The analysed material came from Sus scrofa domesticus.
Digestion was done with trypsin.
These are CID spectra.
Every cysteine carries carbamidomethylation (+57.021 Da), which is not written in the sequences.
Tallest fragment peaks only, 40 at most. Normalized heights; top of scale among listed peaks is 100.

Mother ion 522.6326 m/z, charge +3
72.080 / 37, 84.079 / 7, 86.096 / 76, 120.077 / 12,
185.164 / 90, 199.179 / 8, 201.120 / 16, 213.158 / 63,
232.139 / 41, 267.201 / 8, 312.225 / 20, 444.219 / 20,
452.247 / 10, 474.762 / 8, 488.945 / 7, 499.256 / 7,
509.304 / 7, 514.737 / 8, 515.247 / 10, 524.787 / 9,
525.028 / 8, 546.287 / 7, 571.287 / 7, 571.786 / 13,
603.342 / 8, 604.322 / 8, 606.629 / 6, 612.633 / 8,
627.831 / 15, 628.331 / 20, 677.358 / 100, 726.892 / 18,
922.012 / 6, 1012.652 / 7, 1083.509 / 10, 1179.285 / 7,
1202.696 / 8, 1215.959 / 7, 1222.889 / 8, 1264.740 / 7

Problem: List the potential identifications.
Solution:
#1 LVVLLQANRDPDGR, probability 0.99

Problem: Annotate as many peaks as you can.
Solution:
- 232.139: y2 +GR
- 444.219: y4 +PD
- 514.737: y9²⁺
- 571.287: y10²⁺ +L
- 627.831: y11²⁺ +L
- 677.358: y12²⁺ +V
- 726.892: y13²⁺ +V
- 213.158: b2 +LV
- 312.225: b3 +V
- 1202.696: b11-NH3
- 185.164: a2
- 72.080: imm V
- 86.096: imm L/I
- 628.331: y11²⁺ 13C

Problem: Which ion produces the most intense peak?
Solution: At m/z 677.358 the ion is y12²⁺, which denotes the last 12 residues (VLLQANRDPDGR), charge 2+.

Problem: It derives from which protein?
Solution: Annexin (A0A8D0ZKN2), residues 153 to 166 (shared; other genes: 3).